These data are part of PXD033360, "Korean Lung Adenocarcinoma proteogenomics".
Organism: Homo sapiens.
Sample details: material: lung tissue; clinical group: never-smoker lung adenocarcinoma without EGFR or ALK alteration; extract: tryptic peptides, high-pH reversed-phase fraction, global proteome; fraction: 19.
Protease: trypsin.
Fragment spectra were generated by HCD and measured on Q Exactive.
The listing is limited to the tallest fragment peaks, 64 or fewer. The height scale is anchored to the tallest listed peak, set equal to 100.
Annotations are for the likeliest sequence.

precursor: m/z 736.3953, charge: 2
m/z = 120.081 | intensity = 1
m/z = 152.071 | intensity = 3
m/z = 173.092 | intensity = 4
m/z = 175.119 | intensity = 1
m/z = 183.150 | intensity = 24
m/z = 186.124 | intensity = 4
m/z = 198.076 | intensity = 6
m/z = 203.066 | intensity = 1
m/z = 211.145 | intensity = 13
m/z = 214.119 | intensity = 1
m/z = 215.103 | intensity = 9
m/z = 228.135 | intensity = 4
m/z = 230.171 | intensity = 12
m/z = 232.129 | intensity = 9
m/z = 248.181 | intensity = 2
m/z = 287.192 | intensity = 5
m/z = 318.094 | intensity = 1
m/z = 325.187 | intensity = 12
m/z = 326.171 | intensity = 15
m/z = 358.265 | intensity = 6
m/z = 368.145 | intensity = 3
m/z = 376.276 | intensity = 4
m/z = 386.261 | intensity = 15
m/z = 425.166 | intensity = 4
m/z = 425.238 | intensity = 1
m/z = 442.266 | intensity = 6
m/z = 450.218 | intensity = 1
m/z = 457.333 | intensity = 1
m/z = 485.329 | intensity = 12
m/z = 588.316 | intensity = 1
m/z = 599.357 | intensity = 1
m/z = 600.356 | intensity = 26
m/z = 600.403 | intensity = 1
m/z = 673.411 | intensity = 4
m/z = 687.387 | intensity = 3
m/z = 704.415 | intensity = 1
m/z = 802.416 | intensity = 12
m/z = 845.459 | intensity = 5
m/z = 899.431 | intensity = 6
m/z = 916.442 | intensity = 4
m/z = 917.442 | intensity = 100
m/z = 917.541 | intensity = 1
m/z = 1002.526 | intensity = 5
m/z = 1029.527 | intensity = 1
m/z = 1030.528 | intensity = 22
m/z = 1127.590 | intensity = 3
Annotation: {"y2 +NV": 232.13, "y4 +PL": 442.27, "b1 +[TMT6plex]-G": 287.19, "b2 +V": 386.26, "b3 +V": 485.33, "b4 +D": 600.36, "b5 +S": 687.39, "b6 +D": 802.42, "b7 +D": 917.44, "b8 +L": 1030.53, "y2-H2O": 214.12, "y2-NH3": 215.10, "y4-NH3": 425.24, "b7-H2O": 899.43, "a2": 358.27, "a3": 457.33, "a8": 1002.53, "int(LP-CO)": 183.15, "int(DS)": 203.07, "int(LP)": 211.15, "int(LN)": 228.14, "int(DSD)": 318.09, "int(PLN)": 325.19, "int(DLP)": 326.17, "whole tag": 230.17}
Best hit: [TMT6plex]-GVVDSDDLPLNV
Match probability: 99%
Other candidates: none in contention
Modified residues: a TMT 6/10/11-plex tag on the N-terminus; Chemical formula: C61[13C]4H107N14[15N]O23; Monoisotopic mass: 1470.7769 Da; Intensity explained: 85%; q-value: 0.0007; Neutral mass: 1470.776 Da; Cleavage: one end was not made by the enzyme